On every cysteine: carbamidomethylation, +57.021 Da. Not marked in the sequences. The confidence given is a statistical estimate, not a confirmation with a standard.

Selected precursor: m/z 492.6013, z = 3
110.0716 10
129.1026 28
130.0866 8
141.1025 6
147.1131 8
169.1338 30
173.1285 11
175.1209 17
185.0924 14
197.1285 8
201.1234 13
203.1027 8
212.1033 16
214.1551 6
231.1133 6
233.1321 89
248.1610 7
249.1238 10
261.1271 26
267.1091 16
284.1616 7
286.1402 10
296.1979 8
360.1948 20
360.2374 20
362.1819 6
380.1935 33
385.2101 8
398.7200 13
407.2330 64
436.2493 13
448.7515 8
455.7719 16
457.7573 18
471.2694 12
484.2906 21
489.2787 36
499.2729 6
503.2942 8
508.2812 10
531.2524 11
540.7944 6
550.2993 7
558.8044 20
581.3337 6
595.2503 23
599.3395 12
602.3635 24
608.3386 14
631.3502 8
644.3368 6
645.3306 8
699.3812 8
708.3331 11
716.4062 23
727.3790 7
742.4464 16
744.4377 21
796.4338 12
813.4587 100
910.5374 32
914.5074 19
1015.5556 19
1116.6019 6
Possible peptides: {"M(+15.99)IVTTTPNIEGKR": 0.99}
PTMs: oxidation on M1 | Monoisotopic mass: 1474.7814 Da | Precursor error: +0.5 ppm | Intensity explained: 62% | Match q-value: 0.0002 | Source protein: UPF0145 protein VC_A0951 (VC_A0951, Q9KKZ9) | Residues: 1-13
Peaks accounted for:
  173.1285 int(VT-CO)
  175.1209 y1
  185.0924 int(TT-H2O)
  197.1285 b2-CH4SO
  201.1234 int(VT)
  203.1027 int(TT)
  212.1033 int(PN)
  233.1321 a2
  261.1271 b2
  296.1979 b3-CH4SO
  360.1948 b3
  360.2374 y3
  398.7200 y7-NH3^2+
  407.2330 y7^2+
  448.7515 y8-H2O^2+
  457.7573 y8^2+
  471.2694 y4-H2O
  489.2787 y4
  499.2729 y9-H2O^2+
  508.2812 y9^2+
  558.8044 y10^2+
  599.3395 y11-H2O^2+
  602.3635 y5
  608.3386 y11^2+
  645.3306 b6-H2O
  699.3812 y6-NH3
  716.4062 y6
  796.4338 y7-NH3
  813.4587 y7
  914.5074 y8
  1015.5556 y9
  1116.6019 y10

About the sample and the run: Taxonomy: Vibrio cholerae O1 biovar El Tor str. N16961. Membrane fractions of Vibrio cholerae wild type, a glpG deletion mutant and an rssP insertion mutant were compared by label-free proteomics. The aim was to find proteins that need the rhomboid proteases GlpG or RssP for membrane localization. Experimental condition: strain: N16961; material: membrane fraction; fraction: gel band 10. Proteolysis: trypsin. Which instrument? Orbitrap Fusion Lumos.